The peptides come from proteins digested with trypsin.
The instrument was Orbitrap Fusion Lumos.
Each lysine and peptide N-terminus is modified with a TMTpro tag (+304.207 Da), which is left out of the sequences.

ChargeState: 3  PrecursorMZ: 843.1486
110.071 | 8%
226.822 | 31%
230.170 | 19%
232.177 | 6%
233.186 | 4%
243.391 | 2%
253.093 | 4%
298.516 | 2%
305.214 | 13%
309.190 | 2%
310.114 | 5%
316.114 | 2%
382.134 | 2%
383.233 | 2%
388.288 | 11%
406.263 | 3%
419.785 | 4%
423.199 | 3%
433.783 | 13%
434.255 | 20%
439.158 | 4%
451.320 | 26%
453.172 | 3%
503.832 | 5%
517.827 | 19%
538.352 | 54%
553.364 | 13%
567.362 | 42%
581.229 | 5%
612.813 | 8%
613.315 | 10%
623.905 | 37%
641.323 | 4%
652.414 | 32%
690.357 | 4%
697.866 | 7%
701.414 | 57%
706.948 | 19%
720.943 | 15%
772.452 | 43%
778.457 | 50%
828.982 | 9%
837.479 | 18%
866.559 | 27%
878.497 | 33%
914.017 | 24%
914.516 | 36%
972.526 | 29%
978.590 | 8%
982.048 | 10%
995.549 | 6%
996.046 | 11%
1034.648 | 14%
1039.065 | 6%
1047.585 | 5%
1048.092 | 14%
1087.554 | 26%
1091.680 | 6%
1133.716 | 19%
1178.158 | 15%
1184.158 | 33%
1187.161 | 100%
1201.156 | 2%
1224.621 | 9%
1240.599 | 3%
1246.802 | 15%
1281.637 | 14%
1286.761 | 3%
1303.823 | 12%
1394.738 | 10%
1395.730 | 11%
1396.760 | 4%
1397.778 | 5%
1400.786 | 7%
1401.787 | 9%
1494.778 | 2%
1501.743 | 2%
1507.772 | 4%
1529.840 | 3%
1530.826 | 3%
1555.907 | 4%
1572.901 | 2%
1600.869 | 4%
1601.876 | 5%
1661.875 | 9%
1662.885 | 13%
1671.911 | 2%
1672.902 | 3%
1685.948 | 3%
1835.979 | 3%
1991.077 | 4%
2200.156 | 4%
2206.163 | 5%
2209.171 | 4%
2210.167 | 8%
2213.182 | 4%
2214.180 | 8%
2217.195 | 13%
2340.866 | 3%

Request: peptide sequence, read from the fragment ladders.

With a charge of 3+, the precursor at m/z 843.1486 amounts to 2526.424 Da as a neutral molecule.

y series, reading in from the C-terminus, initial value water plus a proton (19.018):
y1 451.320: +432.302 = K(+304.21)
y2 538.352: +87.032 = S
y3 701.414: +163.062 = Y
y4 772.452: +71.038 = A
y6 972.526: +200.074 = a gap consistent with A + E, or C + P
y7 1087.554: +115.028 = D
y8 1224.621: +137.067 = H
y9 1281.637: +57.016 = G
y 1661.875: +380.238 = a gap (residues unknown)
MH+ minus the last y ion: 865.56 = a gap consistent with E + K(+304.21), after taking off the terminal +304.21

In the b series, reading runs from the N-terminus and begins at a proton (1.007):
b1 434.255: +433.248 = E with the terminal +304.21
b2 866.559: +432.304 = K(+304.21)
b4 1034.648: +168.089 = a gap consistent with A + P
b5 1133.716: +99.068 = V
b6 1246.802: +113.086 = L/I
b7 1303.823: +57.021 = G
b9 1555.907: +252.084 = a gap consistent with D + H

Together the steps give EK(168.089 Da)VLGHD(200.074 Da)AYSK, with each open stretch written as its mass. I and L are not distinguished.

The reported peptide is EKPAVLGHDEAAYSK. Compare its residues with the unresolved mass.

168.089: PA, 168.090 by calculation
200.074: EA, 200.080 by calculation
Peptide mass: 2526.426 Da (calculated).

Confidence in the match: 0.99
Ions assigned: 110.071 immonium H | 253.093 internal HD | 305.214 whole tag | 310.114 internal GHD | 316.114 internal DEA | 382.134 internal HDE | 406.263 a1+ | 423.199 internal LGHD | 433.783 b2++ | 434.255 b1+ | 439.158 internal GHDE | 451.320 y1+ | 453.172 internal HDEA | 517.827 b4++ | 538.352 y2+ | 567.362 b5++ | 612.813 y8++ | 613.315 y8++ iso1 | 623.905 b6++ | 641.323 y9++ | 652.414 b7++ | 697.866 y10++ | 701.414 y3+ | 720.943 b8++ | 772.452 y4+ | 778.457 b9++ | 837.479 precursor-NH3+++ | 866.559 b2+ | 878.497 b11++ | 914.017 b12++ | 914.516 b12++ iso1 | 972.526 y6+ | 995.549 b13++ | 996.046 b13++ iso1 | 1034.648 b4+ | 1039.065 b14++ | 1047.585 y14++ | 1087.554 y7+ | 1133.716 b5+ | 1224.621 y8+ | 1246.802 b6+ | 1281.637 y9+ | 1303.823 b7+ | 1555.907 b9+ | 1661.875 y13+ | 1662.885 y13+ iso1